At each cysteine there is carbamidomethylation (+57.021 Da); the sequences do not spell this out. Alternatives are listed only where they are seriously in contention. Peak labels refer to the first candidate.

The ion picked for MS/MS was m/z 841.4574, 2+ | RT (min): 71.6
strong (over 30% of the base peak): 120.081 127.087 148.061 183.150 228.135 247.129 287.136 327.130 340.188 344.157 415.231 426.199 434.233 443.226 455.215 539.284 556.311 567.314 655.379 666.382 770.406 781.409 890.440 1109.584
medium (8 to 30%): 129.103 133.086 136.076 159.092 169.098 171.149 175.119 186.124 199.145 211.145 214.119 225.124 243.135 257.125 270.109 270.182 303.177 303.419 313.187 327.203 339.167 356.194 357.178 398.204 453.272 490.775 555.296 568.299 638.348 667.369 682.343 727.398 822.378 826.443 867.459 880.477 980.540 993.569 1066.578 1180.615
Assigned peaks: 148.061 (y1) | 247.129 (y2) | 287.136 (b2) | 344.157 (b3) | 443.226 (b4) | 556.311 (b5) | 655.379 (b6) | 770.406 (b7) | 867.459 (b8) | 434.233 (b8++) | 980.540 (b9) | 490.775 (b9++) | 1109.584 (b10) | 555.296 (b10++) | 270.109 (b2-NH3) | 327.130 (b3-NH3) | 426.199 (b4-NH3) | 539.284 (b5-NH3) | 638.348 (b6-NH3) | 415.231 (a4) | 171.149 (int(VV-CO)) | 183.150 (int(PI-CO)) | 186.124 (int(KG)) | 199.145 (int(VV)) | 211.145 (int(PI)) | 214.119 (int(NV)) | 225.124 (int(IE-H2O)) | 228.135 (int(LN)) | 243.135 (int(IE)) | 270.182 (int(GVI)) | 313.187 (int(NVV)) | 327.203 (int(LNV)) | 339.167 (int(ELN-H2O)) | 340.188 (int(PIE)) | 357.178 (int(ELN)) | 453.272 (int(PIEL)) | 455.215 (int(DPIE)) | 567.314 (int(PIELN)) | 666.382 (int(PIELNV))
Match: (+43.01)-DKGVIVDPIELNVVE - 0.80; DK(+43.01)GVIVDPIELNVVE - 0.05
Same sequence; the site is what is uncertain.
Taxon: Candidatus Nitrospira

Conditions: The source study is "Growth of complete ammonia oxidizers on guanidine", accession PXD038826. The material is from Candidatus Nitrospira inopinata. Enzyme: trypsin. Instrument = Q Exactive HF; fragmentation = HCD.